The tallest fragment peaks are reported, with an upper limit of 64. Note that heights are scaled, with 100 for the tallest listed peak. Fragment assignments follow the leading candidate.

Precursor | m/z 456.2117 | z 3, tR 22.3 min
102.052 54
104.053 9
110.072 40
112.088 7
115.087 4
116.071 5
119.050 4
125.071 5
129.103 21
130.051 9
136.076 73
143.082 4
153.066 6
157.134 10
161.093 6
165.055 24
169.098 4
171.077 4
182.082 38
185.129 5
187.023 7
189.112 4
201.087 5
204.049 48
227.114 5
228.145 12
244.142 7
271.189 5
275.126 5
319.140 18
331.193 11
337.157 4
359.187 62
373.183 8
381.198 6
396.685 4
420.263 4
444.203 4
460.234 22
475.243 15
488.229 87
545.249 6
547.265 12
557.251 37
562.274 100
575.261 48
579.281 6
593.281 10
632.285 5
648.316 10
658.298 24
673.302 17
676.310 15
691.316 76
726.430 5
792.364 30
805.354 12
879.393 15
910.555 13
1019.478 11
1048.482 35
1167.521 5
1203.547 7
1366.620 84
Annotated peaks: 562.274 [y(4)], 488.229 [b(4)], 1366.620 [prec], 691.316 [y(5)], 136.076 [immonium Y], 359.187 [b(3)], 575.261 [b(5)], 110.072 [immonium H], 182.082 [y(1)], 557.251 [b(5)-H2O], 1048.482 [b(9)], 792.364 [y(6)], 658.298 [b(6)-H2O], 460.234 [a(4)], 319.140 [y(2)], 673.302 [y(5)-H2O], 879.393 [y(7)], 475.243 [y(3)], 676.310 [b(6)], 547.265 [a(5)], 228.145 [b(2)], 805.354 [b(7)], 331.193 [a(3)], 648.316 [a(6)], 593.281 [b(10)^2+], 104.053 [immonium M], 373.183 [ESR internal], 112.088 [immonium R-NH3], 244.142 [SR internal], 545.249 [y(4)-NH3], 381.198 [SRH internal], 1167.521 [b(10)-H2O], 337.157 [y(5)-H2O^2+], 396.685 [y(6)^2+]
Top candidate: RAMESTESRHY
Match confidence: 99%
Modified residues: none
Elemental formula: C55H87N19O20S
Monoisotopic mass: 1365.6095 Da
Mass error: +2.7 ppm
Explained intensity: 76%
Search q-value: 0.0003
Source protein: Double-stranded RNA-specific adenosine deaminase (ADAR, P55265)
Position in protein: 979-989
Precursor neutral mass: 1365.613 Da
Order not shown by the fragments: R1-A2

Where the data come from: The sample originates from Homo sapiens. Sample details: extract: MHC class I immunoprecipitated peptides. Keep in mind that nobody digested this sample with a protease before measuring it. MS instrument: orbitrap.